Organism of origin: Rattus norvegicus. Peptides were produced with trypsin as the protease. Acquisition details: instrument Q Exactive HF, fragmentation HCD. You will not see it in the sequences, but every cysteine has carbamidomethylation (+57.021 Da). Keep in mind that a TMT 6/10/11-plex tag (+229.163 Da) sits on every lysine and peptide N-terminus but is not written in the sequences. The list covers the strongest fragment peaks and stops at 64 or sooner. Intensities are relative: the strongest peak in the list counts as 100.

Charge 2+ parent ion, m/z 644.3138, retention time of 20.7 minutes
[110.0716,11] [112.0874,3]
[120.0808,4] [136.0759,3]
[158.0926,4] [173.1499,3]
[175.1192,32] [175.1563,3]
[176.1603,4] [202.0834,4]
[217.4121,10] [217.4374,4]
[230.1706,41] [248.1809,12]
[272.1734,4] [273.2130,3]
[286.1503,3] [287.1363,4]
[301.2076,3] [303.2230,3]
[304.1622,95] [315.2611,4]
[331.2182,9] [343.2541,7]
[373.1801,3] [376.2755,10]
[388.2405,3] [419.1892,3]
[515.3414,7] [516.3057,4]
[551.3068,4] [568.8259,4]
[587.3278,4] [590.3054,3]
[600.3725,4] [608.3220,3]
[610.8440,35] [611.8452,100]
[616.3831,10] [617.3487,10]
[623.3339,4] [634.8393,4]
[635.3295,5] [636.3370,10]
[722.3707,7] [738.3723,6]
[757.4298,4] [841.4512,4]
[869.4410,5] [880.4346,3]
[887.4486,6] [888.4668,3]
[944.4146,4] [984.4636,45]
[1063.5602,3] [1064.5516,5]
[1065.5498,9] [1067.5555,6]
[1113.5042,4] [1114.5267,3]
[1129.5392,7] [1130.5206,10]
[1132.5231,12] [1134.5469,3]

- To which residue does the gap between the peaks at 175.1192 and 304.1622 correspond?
  Subtraction gives 129.0430, which matches the residue mass of glutamate (E) (129.0426).

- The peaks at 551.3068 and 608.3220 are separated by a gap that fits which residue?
  The gap amounts to 57.0152; the matching residue is glycine (G) at residue mass 57.0215.

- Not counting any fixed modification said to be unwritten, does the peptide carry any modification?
  Modified: yes (deamidation on N8).

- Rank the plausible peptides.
  TGYGGGFN[Deamidated]ER, 99%

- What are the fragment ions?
  y1 = 175.12, y2 = 304.16, y3 = 419.19, b1 = 331.22, b2 = 388.24, b3 = 551.31, b4 = 608.32, b6 = 722.37, b7 = 869.44, b8 = 984.46, b9 = 1113.50, y1-NH3 = 158.09, y2-H2O = 286.15, y2-NH3 = 287.14, a1 = 303.22, imm(R-NH3) = 112.09, imm(F) = 120.08, imm(Y) = 136.08, cleaved tag = 230.17